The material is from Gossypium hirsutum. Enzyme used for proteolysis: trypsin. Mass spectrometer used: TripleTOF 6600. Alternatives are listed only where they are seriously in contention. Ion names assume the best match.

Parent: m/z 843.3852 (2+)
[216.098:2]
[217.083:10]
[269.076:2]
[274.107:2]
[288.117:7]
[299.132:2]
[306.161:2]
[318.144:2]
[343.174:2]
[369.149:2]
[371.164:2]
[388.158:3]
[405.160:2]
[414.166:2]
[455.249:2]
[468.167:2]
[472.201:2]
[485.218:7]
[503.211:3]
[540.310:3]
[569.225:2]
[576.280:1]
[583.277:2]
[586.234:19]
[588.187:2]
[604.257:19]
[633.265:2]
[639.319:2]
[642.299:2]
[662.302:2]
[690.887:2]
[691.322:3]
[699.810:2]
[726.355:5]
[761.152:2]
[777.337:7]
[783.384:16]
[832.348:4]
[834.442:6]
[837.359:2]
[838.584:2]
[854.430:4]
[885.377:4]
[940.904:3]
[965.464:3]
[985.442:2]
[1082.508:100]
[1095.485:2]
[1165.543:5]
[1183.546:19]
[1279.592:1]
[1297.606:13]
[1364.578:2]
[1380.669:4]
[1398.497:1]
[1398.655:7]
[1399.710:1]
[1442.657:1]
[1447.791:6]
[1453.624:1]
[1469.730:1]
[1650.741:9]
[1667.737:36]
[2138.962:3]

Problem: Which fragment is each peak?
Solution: y2 at 306.161, y5 at 639.319, y6 at 726.355, y7 at 783.384, y8 at 854.430, y9 at 985.442, y10 at 1082.508, y11 at 1183.546, y12 at 1297.606, y13 at 1398.655, b2 at 217.083, b3 at 288.117, b5 at 503.211, b6 at 604.257, b8 at 832.348, y11-H2O at 1165.543, y11-H2O++ at 583.277, y12-H2O at 1279.592, y13-NH3++ at 691.322, b9-H2O at 885.377, TN internal at 216.098

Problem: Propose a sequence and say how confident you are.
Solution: SEATNTPMAGSVSFMR [99%]

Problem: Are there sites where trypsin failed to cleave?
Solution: No, none.

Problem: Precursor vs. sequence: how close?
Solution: The calculated m/z comes out at 843.3847, for an error of +0.6 ppm.